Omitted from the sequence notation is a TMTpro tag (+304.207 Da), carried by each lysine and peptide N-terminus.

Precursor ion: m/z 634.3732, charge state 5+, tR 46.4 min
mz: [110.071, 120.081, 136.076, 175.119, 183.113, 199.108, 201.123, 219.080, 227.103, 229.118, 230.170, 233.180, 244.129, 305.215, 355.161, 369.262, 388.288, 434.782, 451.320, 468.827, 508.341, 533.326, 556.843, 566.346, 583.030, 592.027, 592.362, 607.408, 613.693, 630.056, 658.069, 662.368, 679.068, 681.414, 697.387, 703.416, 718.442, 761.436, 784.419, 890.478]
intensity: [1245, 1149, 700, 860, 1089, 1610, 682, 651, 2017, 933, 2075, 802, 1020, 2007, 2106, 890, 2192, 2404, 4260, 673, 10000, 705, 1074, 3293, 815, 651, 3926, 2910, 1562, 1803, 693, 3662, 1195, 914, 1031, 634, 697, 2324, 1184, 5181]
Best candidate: KMPFTEKIM[Oxidation]ATPEQVGK
Certainty: high
Mods: oxidation on M9
Molecular formula: C118[13C]28H243N25[15N]8O38S2
Theoretical neutral mass: 3166.8240 Da
Explained intensity: 54%
Protein: X-ray repair cross-complementing protein 6 (XRCC6, P12956)
Position in protein: 445-461
Taxon: Homo sapiens
Precursor neutral mass: 3166.830 Da
Marked peaks:
451.320 y1 +K
508.341 y2 +G
607.408 y3 +V
697.387 y10^2+
369.262 b1^2+ +K
434.782 b2^2+ +M
556.843 b4^2+ +PF
592.362 b7^3+ +TEK
630.056 b8^3+ +I
679.068 b9^3+ +M[Oxidation]
718.442 y4-NH3
199.108 internal TP
219.080 internal M[Oxidation]A
227.103 internal PE
355.161 internal PEQ
120.081 imm(F)
305.215 tag ion

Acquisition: In terms of species, the sample is from Homo sapiens. Sample details: strain: LNCaP; material: nuclear lysate. Protease for the digest: trypsin. Spectra were acquired by HCD fragmentation; the instrument was Orbitrap Exploris 480.